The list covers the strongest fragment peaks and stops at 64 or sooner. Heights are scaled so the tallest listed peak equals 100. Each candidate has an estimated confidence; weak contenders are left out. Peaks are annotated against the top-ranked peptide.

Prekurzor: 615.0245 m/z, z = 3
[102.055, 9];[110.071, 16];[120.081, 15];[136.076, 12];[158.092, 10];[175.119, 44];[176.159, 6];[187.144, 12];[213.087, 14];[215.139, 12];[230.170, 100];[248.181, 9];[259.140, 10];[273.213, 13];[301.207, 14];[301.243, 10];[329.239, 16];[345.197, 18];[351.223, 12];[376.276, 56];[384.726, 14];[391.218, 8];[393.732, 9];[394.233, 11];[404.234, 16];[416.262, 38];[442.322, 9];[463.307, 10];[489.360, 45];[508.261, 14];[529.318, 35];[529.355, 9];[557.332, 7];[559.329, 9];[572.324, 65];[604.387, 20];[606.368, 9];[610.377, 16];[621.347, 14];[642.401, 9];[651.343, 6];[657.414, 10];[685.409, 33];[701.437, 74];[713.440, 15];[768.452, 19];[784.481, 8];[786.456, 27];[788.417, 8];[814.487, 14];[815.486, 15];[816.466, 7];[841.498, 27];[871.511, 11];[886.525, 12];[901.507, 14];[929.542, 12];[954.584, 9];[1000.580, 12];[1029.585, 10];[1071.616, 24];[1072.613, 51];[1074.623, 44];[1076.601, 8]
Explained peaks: y1 376.276 | y2 489.360 | y3 604.387 | y4 701.437 | y4^2 351.223 | y5 815.486 | b2 404.234 | b4 572.324 | b5 685.409 | b6 786.456 | b6-H2O 768.452 | a5 657.414 | E immonium 102.055 | whole tag 230.170
Putative IDs:
  [TMT6plex]-SSPAITLENPDIK[TMT6plex] [near certain, 99%]
Modified residues: a TMT 6/10/11-plex tag on the N-terminus and a TMT 6/10/11-plex tag on K13; Formula: C76[13C]8H141N17[15N]2O26; Theoretical neutral mass: 1842.0504 Da; Bonds covered: 9 of 12; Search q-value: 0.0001; From protein: NADH-cytochrome b5 reductase 3 (Cyb5r3, P20070); Protein's organism: Rattus norvegicus; Neutral mass: 1842.052 Da

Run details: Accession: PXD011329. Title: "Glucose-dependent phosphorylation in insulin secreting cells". Derived from Rattus norvegicus. Experimental condition: strain: INS-1E; material: cell lysate; medium: Krebs-Ringer bicarbonate HEPES buffer; multiplexed conditions: high glucose 16.7 mM and low glucose 2.5 mM at 5, 30 and 60 min. Proteins were subjected to digestion with trypsin. Spectra from LTQ Orbitrap Elite.